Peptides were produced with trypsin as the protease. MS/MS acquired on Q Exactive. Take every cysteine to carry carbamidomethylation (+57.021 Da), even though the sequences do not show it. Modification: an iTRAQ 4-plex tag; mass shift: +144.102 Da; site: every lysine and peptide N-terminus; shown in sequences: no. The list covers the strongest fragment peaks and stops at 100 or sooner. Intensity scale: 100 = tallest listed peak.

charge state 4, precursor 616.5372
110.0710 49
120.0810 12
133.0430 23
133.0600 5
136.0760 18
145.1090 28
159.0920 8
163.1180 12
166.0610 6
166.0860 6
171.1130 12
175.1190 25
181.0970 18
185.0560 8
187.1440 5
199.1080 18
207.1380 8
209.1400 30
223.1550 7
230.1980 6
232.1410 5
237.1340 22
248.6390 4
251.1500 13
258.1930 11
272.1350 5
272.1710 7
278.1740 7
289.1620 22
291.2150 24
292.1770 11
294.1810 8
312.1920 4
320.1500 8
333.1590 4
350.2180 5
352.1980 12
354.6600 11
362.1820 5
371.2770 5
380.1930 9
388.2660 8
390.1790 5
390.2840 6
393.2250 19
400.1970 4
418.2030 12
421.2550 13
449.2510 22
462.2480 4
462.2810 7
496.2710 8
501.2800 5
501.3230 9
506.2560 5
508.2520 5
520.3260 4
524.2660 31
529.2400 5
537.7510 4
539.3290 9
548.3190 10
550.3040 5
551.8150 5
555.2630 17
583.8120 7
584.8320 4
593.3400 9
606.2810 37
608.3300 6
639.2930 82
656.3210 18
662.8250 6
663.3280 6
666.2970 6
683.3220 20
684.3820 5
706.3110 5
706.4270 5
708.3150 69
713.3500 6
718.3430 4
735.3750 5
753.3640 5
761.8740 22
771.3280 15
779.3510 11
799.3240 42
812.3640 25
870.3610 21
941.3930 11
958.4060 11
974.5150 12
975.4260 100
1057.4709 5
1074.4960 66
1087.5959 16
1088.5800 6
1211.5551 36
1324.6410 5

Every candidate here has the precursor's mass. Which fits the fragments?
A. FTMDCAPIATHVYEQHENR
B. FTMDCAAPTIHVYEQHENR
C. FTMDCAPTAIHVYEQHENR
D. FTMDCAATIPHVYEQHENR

Option B. Matches among the b and y ions: 17 for A, 23 for B, 19 for C and 20 for D.

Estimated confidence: confident, 99%
Interpreted peaks:
175.1190  y(1)
289.1620  y(2)
418.2030  y(3)
555.2630  y(4)
683.3220  y(5)
812.3640  y(6)
975.4260  y(7)
1074.4960  y(8)
537.7510  y(8)++
1211.5551  y(9)
606.2810  y(9)++
1324.6410  y(10)
662.8250  y(10)++
713.3500  y(11)++
761.8740  y(12)++
508.2520  y(12)+++
292.1770  b(1)
393.2250  b(2)
524.2660  b(3)
639.2930  b(4)
799.3240  b(5)
870.3610  b(6)
941.3930  b(7)
272.1350  y(2)-NH3
400.1970  y(3)-H2O
666.2970  y(5)-NH3
333.1590  y(5)-H2O++
958.4060  y(7)-NH3
1057.4709  y(8)-NH3
529.2400  y(8)-NH3++
753.3640  y(12)-NH3++
506.2560  b(3)-H2O
496.2710  a(3)
771.3280  a(5)
171.1130  internal-PT-CO
181.0970  internal-PT-H2O
199.1080  internal-PT
209.1400  internal-HV-CO
223.1550  internal-IH-CO
237.1340  internal-HV
251.1500  internal-IH
294.1810  internal-PTI-H2O
312.1920  internal-PTI
350.2180  internal-IHV
352.1980  internal-TIH
449.2510  internal-PTIH
548.3190  internal-PTIHV
110.0710  immonium H
120.0810  immonium F
133.0430  immonium C(cam)
136.0760  immonium Y
145.1090  intact tag
663.3280  y(10)++ M+1